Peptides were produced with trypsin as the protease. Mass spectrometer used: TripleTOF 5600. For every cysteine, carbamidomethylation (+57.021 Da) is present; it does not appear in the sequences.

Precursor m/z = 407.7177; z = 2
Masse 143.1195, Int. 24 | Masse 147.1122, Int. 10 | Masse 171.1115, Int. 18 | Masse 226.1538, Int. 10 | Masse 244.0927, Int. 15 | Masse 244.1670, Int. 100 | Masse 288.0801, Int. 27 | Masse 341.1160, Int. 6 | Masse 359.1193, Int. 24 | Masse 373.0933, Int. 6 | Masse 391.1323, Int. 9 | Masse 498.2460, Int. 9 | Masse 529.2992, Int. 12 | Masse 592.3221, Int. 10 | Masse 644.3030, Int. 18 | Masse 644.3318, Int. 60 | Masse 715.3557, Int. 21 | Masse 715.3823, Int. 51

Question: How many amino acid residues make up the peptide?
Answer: The peptide is 8 residues long.

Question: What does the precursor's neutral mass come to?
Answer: Take the m/z, subtract 1.00728, multiply what remains by 2, and you get 813.421 Da.

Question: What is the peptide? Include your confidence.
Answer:
1. VADGDIPK (0.99)

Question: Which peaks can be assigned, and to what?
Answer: {"143.1195": "a2", "147.1122": "y1", "171.1115": "b2", "226.1538": "y2-H2O", "244.0927": "ADG internal", "244.1670": "y2", "288.0801": "DGD internal", "359.1193": "ADGD internal", "529.2992": "y5", "644.3318": "y6", "715.3557": "y7"}

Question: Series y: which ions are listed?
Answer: y1, y2, y5, y6 and y7.